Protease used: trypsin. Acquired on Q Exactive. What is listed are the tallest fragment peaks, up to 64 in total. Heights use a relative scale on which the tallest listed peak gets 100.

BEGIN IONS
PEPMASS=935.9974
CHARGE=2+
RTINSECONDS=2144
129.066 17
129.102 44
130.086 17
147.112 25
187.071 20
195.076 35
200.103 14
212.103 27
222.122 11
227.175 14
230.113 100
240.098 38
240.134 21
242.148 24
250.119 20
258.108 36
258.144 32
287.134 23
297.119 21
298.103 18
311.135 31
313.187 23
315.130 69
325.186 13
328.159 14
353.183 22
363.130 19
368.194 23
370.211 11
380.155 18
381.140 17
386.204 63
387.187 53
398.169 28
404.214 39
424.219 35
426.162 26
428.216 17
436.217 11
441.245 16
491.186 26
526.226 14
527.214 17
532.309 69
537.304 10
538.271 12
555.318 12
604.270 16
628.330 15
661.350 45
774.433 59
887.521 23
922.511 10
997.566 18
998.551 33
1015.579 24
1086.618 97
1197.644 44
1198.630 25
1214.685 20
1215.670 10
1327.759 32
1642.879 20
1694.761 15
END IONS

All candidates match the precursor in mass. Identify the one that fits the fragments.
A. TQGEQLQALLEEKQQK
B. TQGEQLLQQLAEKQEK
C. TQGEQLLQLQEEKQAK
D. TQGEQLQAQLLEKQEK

Which one? D, TQGEQLQAQLLEKQEK. Matched b and y ions: 7 for A, 8 for B, 5 for C and 12 for D.

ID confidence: secure, 99%
Peak identities:
ion	m/z
y1-18	129.102
y1-17	130.086
y1	147.112
internal-GE	187.071
internal-QA	200.103
b2-18	212.103
internal-LL	227.175
b2	230.113
internal-EQ-18	240.098
internal-QL	242.148
internal-EQ	258.108
y2-18	258.144
b3	287.134
internal-QGE-18	297.119
internal-LQA	313.187
internal-QGE	315.130
internal-QAQ	328.159
y3-18	386.204
y3-17	387.187
b4-18	398.169
y3	404.214
internal-GEQL	428.216
internal-QLQA	441.245
b5-18	526.226
b5-17	527.214
y4	532.309
y5	661.350
y6	774.433
y7	887.521
y8-18	997.566
y8-17	998.551
y8	1015.579
y9	1086.618
y10-17	1197.644
y10	1214.685
y11	1327.759